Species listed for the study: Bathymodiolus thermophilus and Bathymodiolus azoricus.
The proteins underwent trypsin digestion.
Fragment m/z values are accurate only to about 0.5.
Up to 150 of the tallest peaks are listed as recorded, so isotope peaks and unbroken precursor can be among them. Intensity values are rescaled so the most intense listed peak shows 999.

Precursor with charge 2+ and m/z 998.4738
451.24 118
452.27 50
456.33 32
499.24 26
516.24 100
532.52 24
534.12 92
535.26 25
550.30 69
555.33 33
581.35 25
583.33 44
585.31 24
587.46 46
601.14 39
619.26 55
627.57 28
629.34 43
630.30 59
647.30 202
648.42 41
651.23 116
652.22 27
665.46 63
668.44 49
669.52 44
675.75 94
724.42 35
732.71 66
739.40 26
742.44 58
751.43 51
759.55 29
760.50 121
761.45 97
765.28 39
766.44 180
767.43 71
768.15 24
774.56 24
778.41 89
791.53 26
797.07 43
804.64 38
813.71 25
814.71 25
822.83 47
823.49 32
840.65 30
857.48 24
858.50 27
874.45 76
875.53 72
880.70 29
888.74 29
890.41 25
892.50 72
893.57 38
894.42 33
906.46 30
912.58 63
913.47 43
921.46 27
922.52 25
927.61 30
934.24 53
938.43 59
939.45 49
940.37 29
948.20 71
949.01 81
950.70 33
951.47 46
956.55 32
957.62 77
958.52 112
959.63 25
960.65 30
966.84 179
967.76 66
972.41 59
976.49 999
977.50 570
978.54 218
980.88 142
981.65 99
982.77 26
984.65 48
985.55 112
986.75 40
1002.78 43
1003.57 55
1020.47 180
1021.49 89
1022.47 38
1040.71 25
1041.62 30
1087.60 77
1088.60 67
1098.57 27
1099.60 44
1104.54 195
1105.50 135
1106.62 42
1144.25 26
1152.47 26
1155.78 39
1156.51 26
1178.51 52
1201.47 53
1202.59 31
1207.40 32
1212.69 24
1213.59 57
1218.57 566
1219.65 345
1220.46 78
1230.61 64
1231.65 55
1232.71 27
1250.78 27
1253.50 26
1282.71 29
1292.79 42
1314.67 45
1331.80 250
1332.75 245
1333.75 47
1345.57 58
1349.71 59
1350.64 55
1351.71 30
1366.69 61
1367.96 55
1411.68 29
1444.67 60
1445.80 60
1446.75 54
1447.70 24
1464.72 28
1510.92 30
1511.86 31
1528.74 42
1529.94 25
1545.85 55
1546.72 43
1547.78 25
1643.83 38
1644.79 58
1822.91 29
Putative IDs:
1. ETSSM(+15.99)IINQPLDTVEM(+15.99)R (confident, 99%)
Modifications: oxidation on M5 and oxidation on M16
Chemical formula: C81H138N22O32S2
Calculated mass: 1994.9289 Da
Error: +2.1 ppm
Share of listed intensity explained: 52%
Cleavages seen: 9 of 16
Labelled peaks: 451.24 (y3) | 534.12 (b5-H2O) | 535.26 (b5-H2O 13C) | 550.30 (y4) | 647.30 (b6-H2O) | 648.42 (b6-H2O 13C) | 651.23 (y5) | 652.22 (y5 13C) | 760.50 (b7-H2O) | 766.44 (y6) | 767.43 (y6 13C) | 778.41 (b7) | 892.50 (b8) | 893.57 (b8 13C) | 958.52 (y8-H2O) | 959.63 (y8-H2O 13C) | 976.49 (y8) | 977.50 (y8 13C) | 1020.47 (b9) | 1021.49 (b9 13C) | 1099.60 (b10-H2O) | 1104.54 (y9) | 1105.50 (y9 13C) | 1212.69 (b11-H2O) | 1213.59 (b11-NH3) | 1218.57 (y10) | 1219.65 (y10 13C) | 1230.61 (b11) | 1231.65 (b11 13C) | 1314.67 (y11-NH3) | 1331.80 (y11) | 1332.75 (y11 13C) | 1345.57 (b12) | 1444.67 (y12) | 1445.80 (y12 13C) | 1528.74 (b14-NH3) | 1529.94 (b14-NH3 13C) | 1545.85 (b14) | 1546.72 (b14 13C)